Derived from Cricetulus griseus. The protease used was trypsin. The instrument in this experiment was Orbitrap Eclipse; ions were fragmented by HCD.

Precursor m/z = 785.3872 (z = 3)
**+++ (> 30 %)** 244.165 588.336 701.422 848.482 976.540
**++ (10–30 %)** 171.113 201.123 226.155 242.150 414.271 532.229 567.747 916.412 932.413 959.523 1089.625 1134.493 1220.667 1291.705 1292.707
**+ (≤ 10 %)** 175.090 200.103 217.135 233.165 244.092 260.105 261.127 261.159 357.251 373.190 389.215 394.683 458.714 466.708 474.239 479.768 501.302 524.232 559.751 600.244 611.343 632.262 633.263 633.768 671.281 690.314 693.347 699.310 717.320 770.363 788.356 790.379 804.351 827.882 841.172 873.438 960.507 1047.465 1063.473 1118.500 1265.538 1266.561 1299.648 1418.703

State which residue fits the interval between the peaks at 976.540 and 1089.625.
The difference is 113.085, which corresponds to leucine or isoleucine (L/I), residue mass 113.084.

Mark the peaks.
244.165 = y2; 357.251 = y3; 414.271 = y4; 501.302 = y5; 588.336 = y6; 701.422 = y7; 848.482 = y8; 976.540 = y9; 1089.625 = y10; 1220.667 = y11; 1291.705 = y12; 171.113 = b2; 717.320 = b7; 788.356 = b8; 916.412 = b9; 1063.473 = b10; 1134.493 = b11; 1265.538 = b12; 226.155 = y2-H2O; 242.150 = y5-H2O^2; 959.523 = y9-NH3; 479.768 = y9-H2O^2; 699.310 = b7-H2O; 770.363 = b8-H2O; 200.103 = internal AQ; 201.123 = internal IS; 233.165 = internal FI-CO; 244.092 = internal QD; 260.105 = internal MQ; 261.159 = internal FI; 373.190 = internal MLQ; 389.215 = internal LQF; 1292.707 = y12 isotope

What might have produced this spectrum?
VAMQDATAQM(ox)AMLQFISSGLPK
Assignment confidence: 0.95
Alternatives: none close

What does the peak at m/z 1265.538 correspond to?
Identity of m/z 1265.538: b12 - the first 12 residues (VAMQDATAQMAM), charge 1+.